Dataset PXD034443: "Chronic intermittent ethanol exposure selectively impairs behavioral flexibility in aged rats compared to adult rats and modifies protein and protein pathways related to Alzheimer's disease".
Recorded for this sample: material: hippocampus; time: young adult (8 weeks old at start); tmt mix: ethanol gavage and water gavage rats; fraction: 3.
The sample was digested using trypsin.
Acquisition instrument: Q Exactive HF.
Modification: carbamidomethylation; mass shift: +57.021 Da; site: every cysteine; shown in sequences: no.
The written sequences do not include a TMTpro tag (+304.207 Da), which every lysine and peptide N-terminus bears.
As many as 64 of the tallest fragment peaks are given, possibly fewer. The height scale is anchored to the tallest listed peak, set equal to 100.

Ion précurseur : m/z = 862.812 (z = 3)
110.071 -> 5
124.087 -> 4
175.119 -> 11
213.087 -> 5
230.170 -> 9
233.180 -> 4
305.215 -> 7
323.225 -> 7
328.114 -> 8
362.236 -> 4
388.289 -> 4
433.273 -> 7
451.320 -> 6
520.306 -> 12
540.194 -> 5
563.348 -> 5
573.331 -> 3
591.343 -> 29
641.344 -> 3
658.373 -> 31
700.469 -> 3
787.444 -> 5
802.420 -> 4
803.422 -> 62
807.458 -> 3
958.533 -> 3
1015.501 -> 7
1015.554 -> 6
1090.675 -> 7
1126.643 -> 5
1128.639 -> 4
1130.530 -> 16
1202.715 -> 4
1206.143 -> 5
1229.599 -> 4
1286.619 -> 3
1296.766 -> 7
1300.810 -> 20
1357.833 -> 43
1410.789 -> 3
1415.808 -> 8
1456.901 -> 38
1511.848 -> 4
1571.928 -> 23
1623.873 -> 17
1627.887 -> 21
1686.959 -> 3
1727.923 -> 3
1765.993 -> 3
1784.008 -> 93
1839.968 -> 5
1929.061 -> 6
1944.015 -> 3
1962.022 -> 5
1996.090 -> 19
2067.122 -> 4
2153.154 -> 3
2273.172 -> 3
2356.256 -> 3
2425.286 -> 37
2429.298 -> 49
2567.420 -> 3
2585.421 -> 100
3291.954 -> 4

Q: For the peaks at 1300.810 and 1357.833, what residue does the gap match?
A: The residue matching the gap of 57.023 is glycine (G), residue mass 57.021.

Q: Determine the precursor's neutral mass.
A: First m/z − 1.00728, then × 3: 2585.414 Da.

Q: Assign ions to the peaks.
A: y(1) 175.119; y(5) 658.373; y(6) 1090.675; y(8) 1300.810; y(9) 1357.833; y(10) 1456.901; y(11) 1571.928; y(12) 1686.959; y(13) 1784.008; y(15) 1996.090; y(16) 2067.122; b(1) 362.236; b(2) 433.273; b(3) 520.306; b(4) 591.343; b(6) 803.422; b(8) 1015.501; b(9) 1130.530; b(10) 1229.599; b(11) 1286.619; b(14) 1929.061; y(5)-NH3 641.344; y(13)-H2O 1765.993; b(4)-H2O 573.331; a(4) 563.348; internal-PD 213.087; internal-DPD 328.114; internal-PDPDD 540.194; internal-GPLK 700.469; cleaved tag 305.215

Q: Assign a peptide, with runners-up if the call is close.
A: GASAPDPDDVGPLKPCLLR
P(correct): 99%
Likely co-fragmented peptide: RYDKPQDSEFSPVDNCLQSVLGQR, charge 4, m/z 862.45; its peaks: y(7) 787.444; b(7) 1511.848; b(9) 1727.923; b(11) 1962.022; b(14) 2273.172